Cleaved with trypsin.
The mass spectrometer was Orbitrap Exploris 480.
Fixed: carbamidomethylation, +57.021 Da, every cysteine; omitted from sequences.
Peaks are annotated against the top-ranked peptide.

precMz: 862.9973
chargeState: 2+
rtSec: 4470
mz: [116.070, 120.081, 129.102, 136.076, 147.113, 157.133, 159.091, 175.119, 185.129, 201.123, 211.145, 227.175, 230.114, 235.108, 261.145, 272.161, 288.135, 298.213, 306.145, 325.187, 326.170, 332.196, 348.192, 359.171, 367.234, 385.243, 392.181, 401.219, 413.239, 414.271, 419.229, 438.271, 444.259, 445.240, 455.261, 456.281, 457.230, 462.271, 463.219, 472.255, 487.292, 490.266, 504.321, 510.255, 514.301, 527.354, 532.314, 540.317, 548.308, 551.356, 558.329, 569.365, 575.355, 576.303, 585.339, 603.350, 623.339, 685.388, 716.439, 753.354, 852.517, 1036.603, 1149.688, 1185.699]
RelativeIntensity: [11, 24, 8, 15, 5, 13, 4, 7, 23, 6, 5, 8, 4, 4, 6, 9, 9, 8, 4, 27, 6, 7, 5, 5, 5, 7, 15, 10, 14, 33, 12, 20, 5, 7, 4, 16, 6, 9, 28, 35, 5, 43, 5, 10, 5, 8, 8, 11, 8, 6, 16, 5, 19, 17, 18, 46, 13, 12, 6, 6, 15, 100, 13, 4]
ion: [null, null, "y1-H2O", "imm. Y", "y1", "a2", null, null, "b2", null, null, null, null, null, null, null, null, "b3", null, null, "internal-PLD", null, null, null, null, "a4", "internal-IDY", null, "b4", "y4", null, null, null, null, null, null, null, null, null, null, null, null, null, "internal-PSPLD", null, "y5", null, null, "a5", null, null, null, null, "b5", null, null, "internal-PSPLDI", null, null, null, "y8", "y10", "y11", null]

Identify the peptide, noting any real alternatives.
1. AIIDYLPSPLDIPAVK [0.99]

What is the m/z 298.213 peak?
What appears at m/z 298.213 is b3, namely the first 3 residues (AII), charge 1+.